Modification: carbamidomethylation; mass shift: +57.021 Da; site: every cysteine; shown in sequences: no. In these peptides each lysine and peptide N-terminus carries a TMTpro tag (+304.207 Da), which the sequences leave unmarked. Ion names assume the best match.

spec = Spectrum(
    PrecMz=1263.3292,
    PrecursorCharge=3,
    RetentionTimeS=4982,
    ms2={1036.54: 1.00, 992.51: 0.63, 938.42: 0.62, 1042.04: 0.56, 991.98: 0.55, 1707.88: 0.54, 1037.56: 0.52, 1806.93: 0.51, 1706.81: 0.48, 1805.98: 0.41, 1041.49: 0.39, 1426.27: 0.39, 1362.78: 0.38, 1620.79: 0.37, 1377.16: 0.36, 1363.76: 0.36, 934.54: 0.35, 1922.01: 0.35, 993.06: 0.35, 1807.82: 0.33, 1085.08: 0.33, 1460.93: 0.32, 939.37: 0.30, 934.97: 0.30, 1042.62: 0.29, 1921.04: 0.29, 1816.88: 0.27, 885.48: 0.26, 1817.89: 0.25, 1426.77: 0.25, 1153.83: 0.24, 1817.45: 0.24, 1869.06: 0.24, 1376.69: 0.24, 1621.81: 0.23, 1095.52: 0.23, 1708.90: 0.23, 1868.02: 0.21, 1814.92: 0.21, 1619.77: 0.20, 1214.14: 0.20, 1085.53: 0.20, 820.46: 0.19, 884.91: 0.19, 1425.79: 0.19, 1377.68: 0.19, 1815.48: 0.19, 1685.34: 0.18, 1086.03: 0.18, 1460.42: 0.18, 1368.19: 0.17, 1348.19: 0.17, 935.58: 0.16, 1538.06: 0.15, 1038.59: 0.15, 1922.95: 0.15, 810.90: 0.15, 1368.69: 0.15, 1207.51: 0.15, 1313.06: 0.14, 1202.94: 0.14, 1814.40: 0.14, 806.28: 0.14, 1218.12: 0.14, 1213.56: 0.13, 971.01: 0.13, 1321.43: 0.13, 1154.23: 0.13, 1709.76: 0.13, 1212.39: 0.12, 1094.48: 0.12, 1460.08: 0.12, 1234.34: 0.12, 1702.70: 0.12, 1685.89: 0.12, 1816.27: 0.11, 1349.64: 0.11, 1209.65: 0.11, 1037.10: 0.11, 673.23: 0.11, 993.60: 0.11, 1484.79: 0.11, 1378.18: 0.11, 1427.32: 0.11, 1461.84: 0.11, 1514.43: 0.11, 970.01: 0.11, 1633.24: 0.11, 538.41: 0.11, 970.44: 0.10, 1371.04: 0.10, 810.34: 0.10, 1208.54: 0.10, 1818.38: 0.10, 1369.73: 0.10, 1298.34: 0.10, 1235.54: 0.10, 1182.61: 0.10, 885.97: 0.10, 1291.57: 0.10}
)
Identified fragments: 538.41 -> y2 | 1036.54 -> y6 | 1362.78 -> y9 | 1619.77 -> y11 | 1706.81 -> y12 | 1805.98 -> y13 | 1921.04 -> y14 | 1348.19 -> y18^2 | 1685.34 -> y25^2 | 938.42 -> b6 | 1094.48 -> b8 | 1207.51 -> b9 | 820.46 -> b10^2 | 1868.02 -> b12 | 934.54 -> b12^2 | 992.51 -> b13^2 | 1042.04 -> b14^2 | 1085.08 -> b15^2 | 1213.56 -> b17^2 | 1377.16 -> b20^2 | 939.37 -> b6 isotope | 1208.54 -> b9 isotope | 1363.76 -> y9 isotope | 1707.88 -> y12 isotope | 1806.93 -> y13 isotope | 1869.06 -> b12 isotope | 1922.01 -> y14 isotope
Hits: {"DCGSVDGVIKEVN[+0.9840]VSPCPTQPCQLSK": 0.90}
Elemental formula: C142[13C]21H270N36[15N]6O53S3
Calculated monoisotopic mass: 3786.9412 Da
Error: +6.5 ppm
Intensity explained: 41%
Bonds covered: 12 of 25
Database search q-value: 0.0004
Observed mass: 3786.966 Da
Stretches of unproven order: C2-D6, G7-V8, E11-V12, P16-C17, P18-Q20, P21-L24, S25-K26

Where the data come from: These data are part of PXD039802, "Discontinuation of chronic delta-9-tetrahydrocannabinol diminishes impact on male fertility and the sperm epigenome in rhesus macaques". The origin of the sample is Macaca mulatta. Experimental condition: run type: fraction series; material: seminal fluid; mixed conditions: pre-THC, moderate THC, heavy THC and post-discontinuation samples plus pooled reference. enzyme=trypsin. Note that the instrument was Orbitrap Fusion. The fragment scans are low resolution (about ±0.5 m/z).